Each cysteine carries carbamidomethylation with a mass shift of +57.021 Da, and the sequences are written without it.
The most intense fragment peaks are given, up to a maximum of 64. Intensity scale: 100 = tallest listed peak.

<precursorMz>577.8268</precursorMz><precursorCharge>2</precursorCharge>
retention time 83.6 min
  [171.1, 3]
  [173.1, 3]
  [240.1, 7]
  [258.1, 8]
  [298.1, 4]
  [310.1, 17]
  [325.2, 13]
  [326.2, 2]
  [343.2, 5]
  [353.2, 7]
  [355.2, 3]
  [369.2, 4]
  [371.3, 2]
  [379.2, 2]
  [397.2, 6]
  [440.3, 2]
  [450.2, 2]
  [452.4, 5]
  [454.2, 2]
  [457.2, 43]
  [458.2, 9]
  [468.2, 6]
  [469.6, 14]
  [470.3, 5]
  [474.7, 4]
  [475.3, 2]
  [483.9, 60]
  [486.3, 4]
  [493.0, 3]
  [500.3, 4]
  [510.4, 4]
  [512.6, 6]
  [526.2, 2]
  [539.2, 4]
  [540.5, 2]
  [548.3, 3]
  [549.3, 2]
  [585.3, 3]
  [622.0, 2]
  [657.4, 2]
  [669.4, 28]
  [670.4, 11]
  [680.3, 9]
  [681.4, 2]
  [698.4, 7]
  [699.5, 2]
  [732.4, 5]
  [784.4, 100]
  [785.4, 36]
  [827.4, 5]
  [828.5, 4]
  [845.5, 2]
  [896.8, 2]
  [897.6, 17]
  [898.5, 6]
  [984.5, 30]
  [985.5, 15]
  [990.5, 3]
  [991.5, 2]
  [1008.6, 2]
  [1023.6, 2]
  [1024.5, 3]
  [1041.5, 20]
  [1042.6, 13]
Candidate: LGSIDVIFYK [0.99]
Modifications: none; Molecular formula: C56H87N11O15; Calculated monoisotopic mass: 1153.6383 Da; Cleavages seen: 9 of 9; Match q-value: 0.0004; Precursor neutral mass: 1153.639 Da; Order not fixed by the main ion series: none
Explained peaks: y2+ at 310.1, y3+ at 457.2, y5+ at 669.4, y6+ at 784.4, y7+ at 897.6, y8+ at 984.5, y9+ at 1041.5, b2+ at 171.1, b3+ at 258.1, b4+ at 371.3, b5+ at 486.3, b6+ at 585.3, b7+ at 698.4, b8+ at 845.5, b9+ at 1008.6, y8-H2O++ at 483.9, y9-H2O+ at 1023.6, y9-NH3+ at 1024.5, b3-H2O+ at 240.1, b4-H2O+ at 353.2, b5-H2O+ at 468.2, b7-H2O+ at 680.3, b8-H2O+ at 827.4, b9-H2O+ at 990.5, a4+ at 343.2, y3+ isotope at 458.2, y5+ isotope at 670.4, b7-H2O+ isotope at 681.4, b7+ isotope at 699.5, y6+ isotope at 785.4, y7+ isotope at 898.5, y8+ isotope at 985.5, b9-H2O+ isotope at 991.5, y9+ isotope at 1042.6

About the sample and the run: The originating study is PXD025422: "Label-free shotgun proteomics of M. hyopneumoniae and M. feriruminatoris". Species in the dataset: Mesomycoplasma hyopneumoniae 232 and Mycoplasma feriruminatoris. Sample details: strain: 232; material: cells; medium: Hayflick medium without glucose with 0.5% sodium pyruvate; time: 48 h growth. Protein digestion was performed with trypsin. Data were collected with CID fragmentation on LTQ Orbitrap Velos. Fragment m/z values are accurate only to about 0.5.